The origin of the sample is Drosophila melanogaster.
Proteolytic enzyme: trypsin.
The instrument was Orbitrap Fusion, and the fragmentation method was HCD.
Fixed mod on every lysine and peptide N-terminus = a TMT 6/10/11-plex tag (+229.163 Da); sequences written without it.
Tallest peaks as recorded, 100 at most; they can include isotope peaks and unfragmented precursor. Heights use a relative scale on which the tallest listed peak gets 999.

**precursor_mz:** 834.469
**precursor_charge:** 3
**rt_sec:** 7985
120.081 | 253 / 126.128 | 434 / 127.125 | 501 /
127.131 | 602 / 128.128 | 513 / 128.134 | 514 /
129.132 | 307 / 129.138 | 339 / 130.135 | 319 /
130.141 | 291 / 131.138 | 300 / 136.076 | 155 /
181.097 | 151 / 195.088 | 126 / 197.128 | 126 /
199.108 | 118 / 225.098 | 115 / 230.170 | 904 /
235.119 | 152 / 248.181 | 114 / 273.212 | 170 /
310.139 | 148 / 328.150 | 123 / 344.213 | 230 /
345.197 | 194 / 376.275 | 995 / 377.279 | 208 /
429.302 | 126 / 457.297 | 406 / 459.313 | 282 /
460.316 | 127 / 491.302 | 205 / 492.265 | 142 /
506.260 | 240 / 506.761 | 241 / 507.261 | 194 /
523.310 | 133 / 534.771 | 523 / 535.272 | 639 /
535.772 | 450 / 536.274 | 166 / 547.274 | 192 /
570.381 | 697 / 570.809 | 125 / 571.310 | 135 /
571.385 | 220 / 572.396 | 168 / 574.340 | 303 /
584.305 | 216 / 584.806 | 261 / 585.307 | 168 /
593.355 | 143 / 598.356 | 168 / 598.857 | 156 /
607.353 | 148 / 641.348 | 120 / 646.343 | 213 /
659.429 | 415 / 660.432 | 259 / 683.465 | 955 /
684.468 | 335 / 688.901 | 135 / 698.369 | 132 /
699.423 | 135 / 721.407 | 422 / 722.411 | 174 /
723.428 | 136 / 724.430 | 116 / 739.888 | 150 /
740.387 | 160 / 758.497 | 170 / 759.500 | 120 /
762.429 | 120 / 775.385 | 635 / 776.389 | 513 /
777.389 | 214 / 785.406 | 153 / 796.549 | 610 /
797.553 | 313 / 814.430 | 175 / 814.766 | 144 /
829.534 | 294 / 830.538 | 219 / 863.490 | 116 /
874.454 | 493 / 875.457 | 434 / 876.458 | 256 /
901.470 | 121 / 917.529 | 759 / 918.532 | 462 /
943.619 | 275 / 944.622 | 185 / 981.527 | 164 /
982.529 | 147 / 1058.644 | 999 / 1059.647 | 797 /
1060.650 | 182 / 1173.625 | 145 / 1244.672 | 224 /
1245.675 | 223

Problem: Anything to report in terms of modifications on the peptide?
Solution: Affirmative: oxidation on M18.

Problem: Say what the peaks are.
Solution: 376.275 y1; 523.310 y2; 723.428 y4; 345.197 b1; 547.274 b3; 646.343 b4; 775.385 b5; 874.454 b6; 506.260 b7++; 534.771 b8++; 584.305 b9++; 459.313 y2-CH4SO; 572.396 y3-CH4SO; 659.429 y4-CH4SO; 758.497 y5-CH4SO; 829.534 y6-CH4SO; 981.527 b17-NH3++; 230.170 whole tag; 126.128 reporter ion; 127.125 reporter ion; 127.131 reporter ion; 128.128 reporter ion; 128.134 reporter ion; 129.132 reporter ion; 129.138 reporter ion; 130.135 reporter ion; 130.141 reporter ion; 131.138 reporter ion; 377.279 y1 isotope; 460.316 y2-CH4SO isotope; 506.761 b7++ isotope; 507.261 b7++ 2nd isotope; 535.272 b8++ isotope; 535.772 b8++ 2nd isotope; 536.274 b8++ 3rd isotope; 584.806 b9++ isotope; 585.307 b9++ 2nd isotope; 660.432 y4-CH4SO isotope; 724.430 y4 isotope; 759.500 y5-CH4SO isotope; 776.389 b5 isotope; 777.389 b5 2nd isotope; 830.538 y6-CH4SO isotope; 875.457 b6 isotope; 876.458 b6 2nd isotope

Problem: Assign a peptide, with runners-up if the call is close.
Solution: DAMVEVHGVLNTIAVSLM(+15.99)K [99%]
Probably mixed in: NLLLLFDHPTEPVFM(+15.99)DK [z=3] - 457.297 b2; 491.302 y2; 570.381 b3; 683.465 b4; 785.406 y4; 796.549 b5; 943.619 b6; 1058.644 b7